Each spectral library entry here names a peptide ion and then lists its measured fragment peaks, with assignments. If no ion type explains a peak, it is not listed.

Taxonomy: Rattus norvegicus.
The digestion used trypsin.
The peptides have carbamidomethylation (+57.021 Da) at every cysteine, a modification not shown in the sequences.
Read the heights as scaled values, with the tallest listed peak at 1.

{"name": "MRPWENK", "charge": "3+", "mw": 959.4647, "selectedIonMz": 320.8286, "msms": [[101.108, 0.03, "imm K"], [102.055, 0.12, "imm E"], [104.053, 0.34, "imm M"], [112.087, 0.12, "imm R-NH3"], [129.102, 1.00, "y1-H2O"], [130.086, 0.37, "y1-NH3"], [147.112, 0.38, "y1"], [159.091, 0.27, "imm W"], [187.086, 0.02, "y3-NH3++"], [243.144, 0.03, "y2-H2O"], [244.128, 0.11, "y2-NH3"], [261.155, 0.22, "y2"], [271.121, 0.47, "b2-NH3"], [288.148, 0.14, "b2"], [337.168, 0.02, "y5++"], [372.186, 0.19, "y3-H2O"], [390.197, 0.05, "y3"], [413.181, 0.03, "internal PWE"], [415.218, 0.04, "y6++"], [430.171, 0.03, "internal WEN"], [440.240, 0.07, "internal RPW"], [569.282, 0.08, "internal RPWE"], [576.276, 0.06, "y4"]]}
Posterior probability: 0.99

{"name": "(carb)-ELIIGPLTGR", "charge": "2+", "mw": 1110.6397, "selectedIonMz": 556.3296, "msms": [[102.055, 0.16, "imm E"], [127.086, 0.06, "internal GP-CO"], [145.060, 0.16, "a1"], [155.081, 0.05, "internal GP"], [158.092, 0.05, "y1-NH3"], [173.055, 1.00, "b1"], [175.118, 0.11, "y1"], [199.180, 0.12, "internal LI-CO"], [227.175, 0.05, "internal LI"], [232.140, 0.04, "y2"], [258.144, 0.07, "a2"], [268.165, 0.05, "internal IGP"], [286.139, 0.73, "b2"], [399.223, 0.09, "b3"], [543.323, 0.13, "y5"], [583.319, 0.05, "y6-NH3"], [600.344, 0.56, "y6"], [713.428, 0.53, "y7"], [826.510, 0.09, "y8"]]}
Posterior probability: 0.90